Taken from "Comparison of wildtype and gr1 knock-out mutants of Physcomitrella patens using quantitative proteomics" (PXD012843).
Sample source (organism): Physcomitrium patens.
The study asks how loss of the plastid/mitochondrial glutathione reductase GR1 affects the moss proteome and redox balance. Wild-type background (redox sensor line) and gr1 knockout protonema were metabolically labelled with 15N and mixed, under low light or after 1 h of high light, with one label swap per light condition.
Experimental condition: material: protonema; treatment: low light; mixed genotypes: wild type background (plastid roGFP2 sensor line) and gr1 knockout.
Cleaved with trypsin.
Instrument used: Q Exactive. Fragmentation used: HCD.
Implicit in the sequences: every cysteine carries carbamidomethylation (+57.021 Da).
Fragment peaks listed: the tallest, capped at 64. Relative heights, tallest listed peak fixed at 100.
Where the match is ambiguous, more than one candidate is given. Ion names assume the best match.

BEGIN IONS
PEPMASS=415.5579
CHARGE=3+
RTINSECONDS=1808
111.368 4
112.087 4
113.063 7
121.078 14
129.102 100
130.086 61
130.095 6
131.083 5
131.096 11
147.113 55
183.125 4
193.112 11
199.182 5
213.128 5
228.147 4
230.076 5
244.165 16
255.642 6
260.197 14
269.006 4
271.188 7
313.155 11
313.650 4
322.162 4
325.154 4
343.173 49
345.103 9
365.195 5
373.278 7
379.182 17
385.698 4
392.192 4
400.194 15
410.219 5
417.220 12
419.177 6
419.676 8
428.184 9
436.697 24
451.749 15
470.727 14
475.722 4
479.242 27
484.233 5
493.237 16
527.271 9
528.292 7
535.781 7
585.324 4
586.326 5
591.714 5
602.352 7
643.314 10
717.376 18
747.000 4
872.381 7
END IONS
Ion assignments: 147.113 is y1 +K, 260.197 is y2 +L, 373.278 is y3 +L, 602.352 is y5 +ND, 717.376 is y6 +D, 451.749 is y8++ +GK, 228.147 is b2 +RA, 343.173 is b3 +D, 400.194 is b4 +G, 528.292 is b5 +K, 643.314 is b6 +D, 322.162 is b6++, 379.182 is b7++ +N, 872.381 is b8 +D, 436.697 is b8++, 493.237 is b9++ +L, 129.102 is y1-H2O, 130.086 is y1-NH3, 585.324 is y5-NH3, 535.781 is y10-H2O++, 255.642 is b5-H2O++, 313.155 is b6-H2O++, 313.650 is b6-NH3++, 428.184 is b8-NH3++, 484.233 is b9-H2O++, 230.076 is internal DN, 345.103 is internal DND, 112.087 is Imm-R-NH3
Ranking:
  RADGKDNDLLK [99%]
Elemental formula: C51H89N17O19 | Precursor mass error: -0.2 ppm | Bond coverage: 9 of 10 | Neutral mass: 1243.652 Da